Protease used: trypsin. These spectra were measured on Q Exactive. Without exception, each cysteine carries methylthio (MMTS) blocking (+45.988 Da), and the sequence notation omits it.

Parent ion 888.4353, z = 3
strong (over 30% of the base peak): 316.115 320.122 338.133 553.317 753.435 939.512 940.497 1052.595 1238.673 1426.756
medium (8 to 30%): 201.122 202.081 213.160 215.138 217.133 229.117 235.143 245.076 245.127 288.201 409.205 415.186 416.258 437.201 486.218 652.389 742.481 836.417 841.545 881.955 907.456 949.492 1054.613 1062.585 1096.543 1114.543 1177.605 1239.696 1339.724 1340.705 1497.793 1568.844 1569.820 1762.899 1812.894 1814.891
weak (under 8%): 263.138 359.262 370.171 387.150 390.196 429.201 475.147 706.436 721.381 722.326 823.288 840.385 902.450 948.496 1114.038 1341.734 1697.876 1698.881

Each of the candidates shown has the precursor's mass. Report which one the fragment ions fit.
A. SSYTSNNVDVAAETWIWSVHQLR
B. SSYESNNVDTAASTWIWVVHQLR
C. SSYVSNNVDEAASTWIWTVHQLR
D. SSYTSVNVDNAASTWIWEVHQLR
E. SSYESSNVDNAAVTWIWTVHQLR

SSYVSNNVDEAASTWIWTVHQLR, option C. Matched b and y ions: 5 for A, 5 for B, 17 for C, 5 for D and 10 for E.

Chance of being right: 99%
Peak identities: y7 = 939.512, b3-18 = 320.122, y8 = 1052.595, b3 = 338.133, y6 = 753.435, y4 = 553.317, y9 = 1238.673, y11 = 1426.756, internal-DEA = 316.115, y12 = 1497.793, y10 = 1339.724, internal-TV = 201.122, y5 = 652.389, internal-YV-28 = 235.143, y13 = 1568.844, y15 = 1812.894, y3 = 416.258, internal-SN = 202.081, y19^2 13C = 1114.543, b4 = 437.201, internal-DE = 245.076, a4 = 409.205, y2 = 288.201, internal-YV = 263.138, internal-DEAA = 387.150, y14 13C = 1698.881, y19^2 = 1114.038, y14 = 1697.876